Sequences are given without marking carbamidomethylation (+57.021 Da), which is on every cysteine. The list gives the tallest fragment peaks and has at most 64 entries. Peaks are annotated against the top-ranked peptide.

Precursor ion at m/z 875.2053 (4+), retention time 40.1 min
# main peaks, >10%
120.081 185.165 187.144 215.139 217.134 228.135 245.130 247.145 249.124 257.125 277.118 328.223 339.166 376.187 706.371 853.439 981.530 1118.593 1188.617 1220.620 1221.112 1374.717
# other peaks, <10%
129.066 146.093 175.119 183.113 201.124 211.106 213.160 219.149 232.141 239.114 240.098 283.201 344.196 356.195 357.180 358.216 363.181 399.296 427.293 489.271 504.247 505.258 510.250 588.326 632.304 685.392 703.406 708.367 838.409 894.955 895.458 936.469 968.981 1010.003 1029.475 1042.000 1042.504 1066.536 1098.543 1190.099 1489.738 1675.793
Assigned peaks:
  120.081 F immonium
  175.119 y1
  185.165 internal-LV-CO
  187.144 a2
  213.160 internal-LV
  215.139 b2
  217.134 internal-FP-CO
  219.149 internal-VF-CO
  228.135 internal-VQ
  232.141 y2
  245.130 internal-FP
  247.145 internal-VF
  249.124 internal-FE-CO
  257.125 internal-QQ
  277.118 internal-FE
  328.223 b3
  339.166 internal-EVQ-H2O
  344.196 internal-FPV
  356.195 internal-VQQ
  357.180 internal-EVQ
  363.181 y3
  376.187 internal-VFE
  399.296 a4
  427.293 b4
  489.271 internal-LVFE
  504.247 internal-FEVQ
  510.250 y4
  685.392 b6-H2O
  703.406 b6
  706.371 y6
  853.439 y7
  981.530 y8
  1118.593 y9
  1220.620 y19++
  1221.112 y19++ isotope
  1374.717 y11
  1489.738 y12
Plausible peptides:
  TLLVFEVQQP[Oxidation]FLFVLW[Dioxidation]DQQHKFPVFMGR (prob. 0.40)

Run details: Taxonomy: Homo sapiens. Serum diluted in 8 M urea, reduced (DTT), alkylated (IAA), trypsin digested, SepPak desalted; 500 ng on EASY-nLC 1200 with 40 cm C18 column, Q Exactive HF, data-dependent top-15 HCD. The sample: material: serum; clinical group: HLA-conferred type 1 diabetes risk. Protein digestion was performed with trypsin. Acquisition details: instrument Q Exactive HF, fragmentation HCD.